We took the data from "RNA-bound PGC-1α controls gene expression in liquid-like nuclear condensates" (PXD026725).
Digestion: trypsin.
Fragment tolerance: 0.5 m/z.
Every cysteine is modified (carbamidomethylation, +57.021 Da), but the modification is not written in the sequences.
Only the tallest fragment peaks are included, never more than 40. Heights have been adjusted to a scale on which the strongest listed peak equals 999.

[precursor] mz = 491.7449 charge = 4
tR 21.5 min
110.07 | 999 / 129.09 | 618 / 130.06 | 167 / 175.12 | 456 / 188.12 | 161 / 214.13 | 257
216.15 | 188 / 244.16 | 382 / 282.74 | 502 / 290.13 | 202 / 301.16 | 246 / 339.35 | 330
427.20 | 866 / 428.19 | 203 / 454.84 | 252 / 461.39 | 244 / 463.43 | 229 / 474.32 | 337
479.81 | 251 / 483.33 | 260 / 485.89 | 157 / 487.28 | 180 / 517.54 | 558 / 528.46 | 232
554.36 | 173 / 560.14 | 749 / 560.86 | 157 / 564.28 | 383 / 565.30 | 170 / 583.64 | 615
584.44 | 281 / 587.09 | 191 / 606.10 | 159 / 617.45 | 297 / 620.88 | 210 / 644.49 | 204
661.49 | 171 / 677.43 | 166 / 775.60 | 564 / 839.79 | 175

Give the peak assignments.
110.07 immonium H, 427.20 y3, 560.14 y13³⁺, 583.64 y9²⁺ or y14³⁺, 775.60 y12²⁺, 517.54 y12³⁺, 282.74 y4²⁺, 175.12 y1, 564.28 y4, 339.35 y5²⁺, 617.45 y15³⁺, 214.13 y3²⁺, 479.81 y11³⁺, 528.46 b5, 644.49 b11²⁺, 428.19 y3 M+1, 290.13 y2, 216.15 b2, 487.28 prec-H2O⁴⁺, 839.79 y13²⁺, 661.49 y10²⁺, 565.30 y4 M+1, 677.43 y5, 188.12 a2

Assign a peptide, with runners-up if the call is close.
{"NTAKLDRETEELHHDR": 0.99}